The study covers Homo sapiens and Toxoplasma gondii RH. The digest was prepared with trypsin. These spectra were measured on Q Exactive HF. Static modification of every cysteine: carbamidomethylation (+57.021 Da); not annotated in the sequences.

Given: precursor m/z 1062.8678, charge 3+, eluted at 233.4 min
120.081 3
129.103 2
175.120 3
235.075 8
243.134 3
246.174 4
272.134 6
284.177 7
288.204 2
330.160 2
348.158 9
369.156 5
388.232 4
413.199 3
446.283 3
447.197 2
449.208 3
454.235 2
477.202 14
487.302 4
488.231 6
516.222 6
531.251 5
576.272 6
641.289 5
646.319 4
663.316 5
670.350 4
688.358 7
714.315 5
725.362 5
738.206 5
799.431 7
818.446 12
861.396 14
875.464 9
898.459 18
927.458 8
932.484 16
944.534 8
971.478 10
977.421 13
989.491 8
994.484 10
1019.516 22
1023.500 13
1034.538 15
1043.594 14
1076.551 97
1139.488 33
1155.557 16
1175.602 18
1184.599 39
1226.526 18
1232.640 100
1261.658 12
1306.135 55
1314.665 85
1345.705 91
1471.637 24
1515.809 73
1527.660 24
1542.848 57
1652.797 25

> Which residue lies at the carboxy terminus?
Arginine [R].

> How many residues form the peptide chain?
Its length is 33 residues.

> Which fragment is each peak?
175.120 is y1 +R | 388.232 is y4 +AAA | 487.302 is y5 +V | 818.446 is y8 +PYA | 875.464 is y9 +G | 932.484 is y10 +G | 1019.516 is y11 +S | 1076.551 is y12 +G | 1175.602 is y13 +V | 1232.640 is y14 +G | 1345.705 is y15 +L | 1515.809 is y17 +GI | 1184.599 is y25²⁺ | 1306.135 is y28²⁺ +SGV | 235.075 is b2 +M[Oxidation]S | 348.158 is b3 +L | 477.202 is b4 +E | 576.272 is b5 +V | 449.208 is a4 | 243.134 is int LE

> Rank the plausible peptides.
M[Oxidation]SLEVSGVGDVLESHDGILGVGSGGPYAVAAAR
Confidence: 0.99
Not ruled out: none found